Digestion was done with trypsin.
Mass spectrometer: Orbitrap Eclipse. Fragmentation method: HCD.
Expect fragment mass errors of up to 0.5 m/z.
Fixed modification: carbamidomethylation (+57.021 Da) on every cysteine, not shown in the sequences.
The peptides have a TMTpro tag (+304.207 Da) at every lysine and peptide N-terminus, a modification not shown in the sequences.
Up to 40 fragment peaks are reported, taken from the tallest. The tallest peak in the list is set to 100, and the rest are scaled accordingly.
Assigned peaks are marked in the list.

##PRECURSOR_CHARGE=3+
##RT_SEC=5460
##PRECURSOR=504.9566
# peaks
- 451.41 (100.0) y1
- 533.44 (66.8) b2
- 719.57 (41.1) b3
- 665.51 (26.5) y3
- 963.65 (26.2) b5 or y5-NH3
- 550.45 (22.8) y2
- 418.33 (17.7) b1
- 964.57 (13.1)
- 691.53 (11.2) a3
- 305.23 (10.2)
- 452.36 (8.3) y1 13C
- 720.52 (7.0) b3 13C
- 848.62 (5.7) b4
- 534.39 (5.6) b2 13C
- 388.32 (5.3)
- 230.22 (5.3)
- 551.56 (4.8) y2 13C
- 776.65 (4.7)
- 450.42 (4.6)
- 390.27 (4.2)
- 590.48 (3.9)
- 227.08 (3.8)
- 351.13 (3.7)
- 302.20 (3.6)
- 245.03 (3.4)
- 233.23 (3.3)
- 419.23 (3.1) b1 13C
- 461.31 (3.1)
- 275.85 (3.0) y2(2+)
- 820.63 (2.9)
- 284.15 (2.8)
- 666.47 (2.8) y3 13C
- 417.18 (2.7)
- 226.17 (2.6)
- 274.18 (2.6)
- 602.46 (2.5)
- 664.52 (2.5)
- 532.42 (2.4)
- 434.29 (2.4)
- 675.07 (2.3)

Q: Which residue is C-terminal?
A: K (lysine).

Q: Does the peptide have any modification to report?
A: No, none.

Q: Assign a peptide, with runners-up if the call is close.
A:
1) LDWEDVK, 0.98

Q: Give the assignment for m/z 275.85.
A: m/z 275.85 corresponds to y2(2+), i.e. the last 2 residues (VK), charge 2+.

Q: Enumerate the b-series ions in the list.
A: b1, b2, b3 and b4.

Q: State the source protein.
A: Small ribosomal subunit protein uS5m (MRPS5, P82675), residues 406 to 412.